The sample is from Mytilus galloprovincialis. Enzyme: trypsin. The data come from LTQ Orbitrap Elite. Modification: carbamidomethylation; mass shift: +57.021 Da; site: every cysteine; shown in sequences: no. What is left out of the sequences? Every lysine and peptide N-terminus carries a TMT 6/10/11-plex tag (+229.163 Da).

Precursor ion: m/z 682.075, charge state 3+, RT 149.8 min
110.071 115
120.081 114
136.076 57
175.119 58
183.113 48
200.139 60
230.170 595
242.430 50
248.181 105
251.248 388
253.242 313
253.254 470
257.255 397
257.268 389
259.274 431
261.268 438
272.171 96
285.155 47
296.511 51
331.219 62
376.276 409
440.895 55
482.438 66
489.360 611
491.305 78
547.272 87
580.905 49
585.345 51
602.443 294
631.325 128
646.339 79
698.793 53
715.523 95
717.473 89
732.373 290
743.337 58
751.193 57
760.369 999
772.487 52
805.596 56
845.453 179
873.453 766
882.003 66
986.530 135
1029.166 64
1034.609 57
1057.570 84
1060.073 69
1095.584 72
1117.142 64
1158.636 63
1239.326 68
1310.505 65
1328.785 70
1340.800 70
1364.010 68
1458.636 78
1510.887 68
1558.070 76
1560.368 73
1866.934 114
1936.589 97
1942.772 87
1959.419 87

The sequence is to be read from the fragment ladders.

Precursor at m/z 682.075 and 3+, hence neutral mass 2043.203 Da.

y ions, from the C-terminus, starting at water plus a proton (19.018):
y1 376.276: +357.258 = K(+229.16)
y2 489.360: +113.084 = L/I
y3 602.443: +113.083 = L/I
y4 715.523: +113.080 = L/I
Going from the last y ion to the whole peptide (MH+): 1328.69 = residues left unassigned

b ladder (N-terminus first), start = proton (1.007):
b1 331.219: +330.212 = T with the terminal +229.16
b ion 631.325: +300.106 = maybe H + Y, or N + W; order not shown
b ion 760.369: +129.044 = E
b ion 873.453: +113.084 = L/I
b ion 986.530: +113.077 = L/I
b ion 1057.570: +71.040 = A
b ion 1158.636: +101.066 = T

Between the cleavages of b 1158.636 and y 715.523, by the precursor mass: 171.06 = maybe G + N; order not shown

Partial sequence: T(300.106 Da)ELLAT(171.06 Da)LLLK. Each L may be isoleucine.

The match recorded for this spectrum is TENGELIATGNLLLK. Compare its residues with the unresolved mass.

- ENG: calculated 300.107, observed 300.106
- GN: calculated 171.064, observed 171.06
Total: 2043.198 Da calculated, 2043.203 Da from the precursor.

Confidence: very strong, 99%
Annotation:
y1	376.276
y2	489.360
y3	602.443
y4	715.523
b1	331.219
b4	631.325
b5	760.369
b6	873.453
b7	986.530
b8	1057.570
b9	1158.636
b5-NH3	743.337
a5	732.373
a6	845.453
internal GNL	285.155
cleaved tag	230.170